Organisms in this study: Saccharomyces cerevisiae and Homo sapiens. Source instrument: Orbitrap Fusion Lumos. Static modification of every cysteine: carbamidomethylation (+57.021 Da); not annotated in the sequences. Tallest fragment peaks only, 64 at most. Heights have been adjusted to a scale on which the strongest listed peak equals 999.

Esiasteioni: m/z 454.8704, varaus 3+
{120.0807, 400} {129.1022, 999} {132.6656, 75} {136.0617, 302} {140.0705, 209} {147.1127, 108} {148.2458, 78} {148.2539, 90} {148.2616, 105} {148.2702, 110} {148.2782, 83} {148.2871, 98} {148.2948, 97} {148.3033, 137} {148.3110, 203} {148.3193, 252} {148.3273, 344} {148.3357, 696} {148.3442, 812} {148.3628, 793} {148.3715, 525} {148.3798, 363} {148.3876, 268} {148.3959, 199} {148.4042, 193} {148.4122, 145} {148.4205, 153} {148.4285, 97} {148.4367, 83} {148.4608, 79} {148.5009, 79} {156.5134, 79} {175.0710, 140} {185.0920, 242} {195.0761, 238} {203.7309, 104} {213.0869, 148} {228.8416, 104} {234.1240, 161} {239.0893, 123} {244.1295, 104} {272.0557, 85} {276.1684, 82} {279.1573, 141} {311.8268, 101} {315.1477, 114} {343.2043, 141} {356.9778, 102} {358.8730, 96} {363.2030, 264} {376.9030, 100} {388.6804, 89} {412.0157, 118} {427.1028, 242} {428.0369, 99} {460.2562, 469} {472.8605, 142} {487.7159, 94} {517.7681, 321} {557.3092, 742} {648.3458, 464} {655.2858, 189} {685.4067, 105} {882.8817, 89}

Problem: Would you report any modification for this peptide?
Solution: Yes, phosphorylation on S9.

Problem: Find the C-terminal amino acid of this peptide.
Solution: Lysine, symbol K.

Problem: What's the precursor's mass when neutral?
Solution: 1361.589 Da, found by subtracting 1.00728 from the m/z and multiplying the difference by 3.

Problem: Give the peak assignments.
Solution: 120.08 = imm. F | 129.10 = y1-18 | 147.11 = y1 | 213.09 = b2-18 | 276.17 = y2-18 | 279.16 = y5-98^2 | 343.20 = y6-98^2 | 363.20 = y3-98 | 460.26 = y4-98 | 517.77 = y9-98^2 | 557.31 = y5-98 | 655.29 = y5 | 685.41 = y6-98

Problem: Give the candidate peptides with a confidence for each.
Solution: ETDSFKPPS(ph)FK
P(correct): 0.99
Lower-ranked matches: none